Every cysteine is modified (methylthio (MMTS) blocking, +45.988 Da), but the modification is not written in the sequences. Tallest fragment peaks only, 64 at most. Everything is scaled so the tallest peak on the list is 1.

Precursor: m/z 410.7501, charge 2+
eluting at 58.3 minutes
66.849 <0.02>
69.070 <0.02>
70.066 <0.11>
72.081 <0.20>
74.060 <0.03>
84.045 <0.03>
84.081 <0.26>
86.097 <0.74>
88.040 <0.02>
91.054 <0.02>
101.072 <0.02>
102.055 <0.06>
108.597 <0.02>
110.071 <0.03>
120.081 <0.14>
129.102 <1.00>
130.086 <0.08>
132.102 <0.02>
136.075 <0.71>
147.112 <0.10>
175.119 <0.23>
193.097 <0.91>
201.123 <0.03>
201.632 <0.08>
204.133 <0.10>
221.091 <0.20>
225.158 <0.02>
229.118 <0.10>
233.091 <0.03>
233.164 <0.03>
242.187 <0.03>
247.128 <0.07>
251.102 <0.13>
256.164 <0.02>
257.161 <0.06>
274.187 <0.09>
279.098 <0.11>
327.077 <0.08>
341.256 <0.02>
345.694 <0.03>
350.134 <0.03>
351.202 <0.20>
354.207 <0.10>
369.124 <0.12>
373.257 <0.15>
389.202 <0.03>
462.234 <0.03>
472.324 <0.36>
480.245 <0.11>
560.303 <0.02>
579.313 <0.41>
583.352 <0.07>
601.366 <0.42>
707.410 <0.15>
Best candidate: IKVEFGK - almost certain, 99%
Molecular formula: C39H65N9O10
Error: +0.3 ppm
Matched intensity: 46%
Backbone bonds with an ion: 6 of 6
Species: Saccharomyces cerevisiae
Precursor neutral mass: 819.486 Da
Fragment ions:
- 147.112: y1 +K
- 204.133: y2 +G
- 351.202: y3 +F
- 480.245: y4 +E
- 579.313: y5 +V
- 707.410: y6 +K
- 354.207: y6^2
- 242.187: b2 +IK
- 341.256: b3 +V
- 129.102: y1-H2O
- 130.086: y1-NH3
- 462.234: y4-H2O
- 345.694: y6-NH3^2
- 225.158: b2-NH3
- 72.081: immonium V
- 84.045: immonium E-H2O
- 84.081: immonium K-NH3
- 86.097: immonium L/I
- 102.055: immonium E
- 120.081: immonium F
Further peaks fit a co-eluting peptide: GYEVVVR [z=2] - y1 175.119, b2 221.091, y2 274.187, b3 350.134, y3 373.257, y4 472.324, y5 601.366

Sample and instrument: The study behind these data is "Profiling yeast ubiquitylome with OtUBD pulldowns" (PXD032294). Source species: Saccharomyces cerevisiae. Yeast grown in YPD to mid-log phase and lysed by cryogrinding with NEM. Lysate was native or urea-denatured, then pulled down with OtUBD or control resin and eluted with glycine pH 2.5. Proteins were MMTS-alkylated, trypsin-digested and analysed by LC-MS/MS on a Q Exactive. Sample details: material: whole cell lysate, affinity pulldown eluate; medium: YPD; time: mid-exponential phase. The peptides come from proteins digested with trypsin. MS/MS acquired on Q Exactive.